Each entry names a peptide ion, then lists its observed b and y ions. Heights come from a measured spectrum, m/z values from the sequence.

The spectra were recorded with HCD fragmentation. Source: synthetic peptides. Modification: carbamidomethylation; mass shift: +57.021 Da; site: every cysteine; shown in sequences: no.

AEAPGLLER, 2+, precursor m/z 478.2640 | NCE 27
- 175.119/2% "y1"
- 201.087/59% "b2"
- 272.124/16% "b3"
- 294.179/1% "y5^2"
- 304.162/2% "y2"
- 342.706/100% "y6^2"
- 369.177/1% "b4"
- 378.224/30% "y7^2"
- 417.246/7% "y3"
- 442.745/1% "y8^2"
- 530.330/3% "y4"
- 539.282/1% "b6"
- 587.351/17% "y5"
- 652.366/1% "b7"
- 684.404/78% "y6"
- 755.441/32% "y7"
- 884.484/1% "y8"

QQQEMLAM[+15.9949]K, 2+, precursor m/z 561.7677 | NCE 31
- 147.113/45% "y1"
- 257.124/20% "b2"
- 294.148/61% "y2"
- 365.185/100% "y3"
- 385.183/2% "b3"
- 433.709/5% "y7^2"
- 478.269/63% "y4"
- 497.738/1% "y8^2"
- 609.310/36% "y5"
- 738.352/34% "y6"
- 758.350/2% "b6"
- 829.387/2% "b7"
- 866.411/27% "y7"
- 994.470/2% "y8"

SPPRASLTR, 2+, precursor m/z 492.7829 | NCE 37
- 175.119/100% "y1"
- 185.092/41% "b2"
- 255.145/5% "b5^2"
- 276.167/6% "y2"
- 400.741/17% "y7^2"
- 438.246/8% "b4"
- 449.267/30% "y8^2"
- 476.283/5% "y4"
- 547.320/26% "y5"
- 596.315/7% "b6"
- 709.399/14% "b7"
- 810.447/16% "b8"

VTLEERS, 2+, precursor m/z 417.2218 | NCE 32
- 106.050/1% "y1"
- 201.123/19% "b2"
- 262.151/11% "y2"
- 317.164/2% "y5^2"
- 367.688/1% "y6^2"
- 391.194/42% "y3"
- 520.236/57% "y4"
- 633.320/100% "y5"
- 734.368/73% "y6"